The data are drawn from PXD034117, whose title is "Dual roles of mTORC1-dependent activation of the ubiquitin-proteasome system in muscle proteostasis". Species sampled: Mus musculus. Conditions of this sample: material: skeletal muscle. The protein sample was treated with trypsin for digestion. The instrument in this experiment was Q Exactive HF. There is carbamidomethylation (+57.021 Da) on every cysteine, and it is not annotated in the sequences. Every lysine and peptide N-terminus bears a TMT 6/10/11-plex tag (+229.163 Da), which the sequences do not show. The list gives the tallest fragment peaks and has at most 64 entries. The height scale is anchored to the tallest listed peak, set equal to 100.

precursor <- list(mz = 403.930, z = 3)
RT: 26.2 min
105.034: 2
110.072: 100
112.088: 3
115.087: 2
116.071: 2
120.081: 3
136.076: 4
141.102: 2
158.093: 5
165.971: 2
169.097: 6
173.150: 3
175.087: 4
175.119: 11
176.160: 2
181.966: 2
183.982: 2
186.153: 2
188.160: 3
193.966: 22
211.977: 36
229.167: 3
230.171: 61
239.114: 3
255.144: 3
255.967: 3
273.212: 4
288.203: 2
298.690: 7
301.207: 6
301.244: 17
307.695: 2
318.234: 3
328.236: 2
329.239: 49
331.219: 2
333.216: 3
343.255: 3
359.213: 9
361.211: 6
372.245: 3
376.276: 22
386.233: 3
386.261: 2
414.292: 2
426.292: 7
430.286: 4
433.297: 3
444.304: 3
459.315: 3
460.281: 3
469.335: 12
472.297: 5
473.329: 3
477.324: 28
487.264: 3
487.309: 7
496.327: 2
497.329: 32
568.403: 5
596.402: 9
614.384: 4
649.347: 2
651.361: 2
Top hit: VPAVHTK
Confidence in the match: 0.99
Runners-up: none found
Modified residues: only the fixed ones
Chemical formula: C50[13C]8H98N12[15N]2O13
Calculated monoisotopic mass: 1208.7647 Da
Matched intensity: 64%
Bond coverage: 6 of 6
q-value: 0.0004
Source protein: Titin (Ttn, A2ASS6)
Location: 10118-10124
Neutral mass: 1208.768 Da
Order taken from the database: none
Annotation:
ion	m/z
y1	376.276
y2	477.324
y3	614.384
y3++	307.695
b1	329.239
b2	426.292
b3	497.329
b4	596.402
y2-H2O	459.315
y3-H2O++	298.690
a1	301.244
a3	469.335
a4	568.403
PA-CO internal	141.102
PA internal	169.097
HT internal	239.114
H immonium	110.072
intact tag	230.171